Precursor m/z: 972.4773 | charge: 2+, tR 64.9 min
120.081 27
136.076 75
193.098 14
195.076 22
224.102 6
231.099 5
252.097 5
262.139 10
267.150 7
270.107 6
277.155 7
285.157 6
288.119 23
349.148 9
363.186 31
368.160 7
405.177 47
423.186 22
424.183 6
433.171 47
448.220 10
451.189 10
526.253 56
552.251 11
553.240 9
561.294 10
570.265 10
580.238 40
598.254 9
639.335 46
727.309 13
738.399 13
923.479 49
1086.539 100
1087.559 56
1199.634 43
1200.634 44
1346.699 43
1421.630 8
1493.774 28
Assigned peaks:
ion	m/z
y2	262.14
y3	363.19
y4	526.25
y5	639.34
y6	738.40
y8	923.48
y9	1086.54
y10	1199.63
y11	1346.70
y12	1493.77
b2	231.10
b3	288.12
b4	451.19
b5	598.25
b3-H2O	270.11
b4-H2O	433.17
b5-H2O	580.24
b6-H2O	727.31
a4	423.19
internal IY	277.16
internal GQV	285.16
internal YGQ	349.15
internal GYF	368.16
internal YGQV	448.22
imm. F	120.08
imm. Y	136.08
y10 M+1	1200.63
Best hit: ETGYFFIYGQVLYTDK (0.99)
PTMs: none; Formula: C94H130N18O27; Mass error: +2.5 ppm; Bonds covered: 12 of 15; Protein's organism: Homo sapiens; Order not shown by the fragments: E1-T2, G9-Q10, D15-K16

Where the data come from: The analysed material came from Homo sapiens. Proteolytic enzyme: trypsin. Fragmentation type: HCD.